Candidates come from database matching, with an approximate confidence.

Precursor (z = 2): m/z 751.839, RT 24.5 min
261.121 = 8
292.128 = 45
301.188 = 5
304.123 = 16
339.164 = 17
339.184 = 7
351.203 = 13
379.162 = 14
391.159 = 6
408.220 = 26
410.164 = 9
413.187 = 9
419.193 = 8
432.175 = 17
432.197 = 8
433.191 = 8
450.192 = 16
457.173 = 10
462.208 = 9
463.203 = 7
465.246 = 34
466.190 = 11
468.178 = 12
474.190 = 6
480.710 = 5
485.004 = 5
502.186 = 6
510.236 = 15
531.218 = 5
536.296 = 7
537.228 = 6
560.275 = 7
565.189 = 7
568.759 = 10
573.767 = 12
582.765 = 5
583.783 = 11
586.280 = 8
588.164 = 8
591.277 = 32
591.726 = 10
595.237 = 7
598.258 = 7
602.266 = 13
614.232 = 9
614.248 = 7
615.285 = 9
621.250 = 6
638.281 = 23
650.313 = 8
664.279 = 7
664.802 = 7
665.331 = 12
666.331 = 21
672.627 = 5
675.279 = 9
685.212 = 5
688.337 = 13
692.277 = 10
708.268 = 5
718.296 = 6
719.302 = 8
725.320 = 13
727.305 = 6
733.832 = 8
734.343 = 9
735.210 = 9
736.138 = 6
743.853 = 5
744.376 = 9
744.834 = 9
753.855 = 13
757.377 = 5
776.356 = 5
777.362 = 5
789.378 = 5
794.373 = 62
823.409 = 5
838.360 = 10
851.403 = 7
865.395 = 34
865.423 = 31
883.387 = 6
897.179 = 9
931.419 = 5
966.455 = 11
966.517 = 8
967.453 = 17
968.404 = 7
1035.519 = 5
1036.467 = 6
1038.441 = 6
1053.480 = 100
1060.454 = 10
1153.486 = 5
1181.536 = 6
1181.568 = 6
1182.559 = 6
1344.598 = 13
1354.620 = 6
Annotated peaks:
  351.203 y3
  379.162 internal SYQ
  408.220 y4
  450.192 b4
  465.246 y5
  537.228 b5
  582.765 y12-NH3^2
  591.277 y12^2
  621.250 b6-NH3
  638.281 b6
  665.331 y7
  692.277 b7-NH3
  776.356 y8-H2O
  794.373 y8
  838.360 b8
  865.395 y9
  966.455 y10
  1036.467 y11-NH3
  1038.441 b10
  1053.480 y11
  1181.536 y12
  1344.598 y13
Proposed peptide: ASYQSTAEEAGGFGK (high, 99%)
Modified residues: none; Elemental formula: C64H95N17O25; Calculated mass: 1501.6685 Da; Matched intensity: 39%; From protein: Uncharacterized protein (CCNA_03297, A0A0H3CCY1); Residues: 300-314; Organism: Caulobacter vibrioides; Neutral mass: 1501.663 Da

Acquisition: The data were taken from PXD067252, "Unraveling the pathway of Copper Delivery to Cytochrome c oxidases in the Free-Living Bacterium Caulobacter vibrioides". The sample analysed here came from Caulobacter vibrioides NA1000. Experimental condition: strain: NA1000; material: whole cells. Protein digestion was performed with trypsin. The mass spectrometer was timsTOF Pro.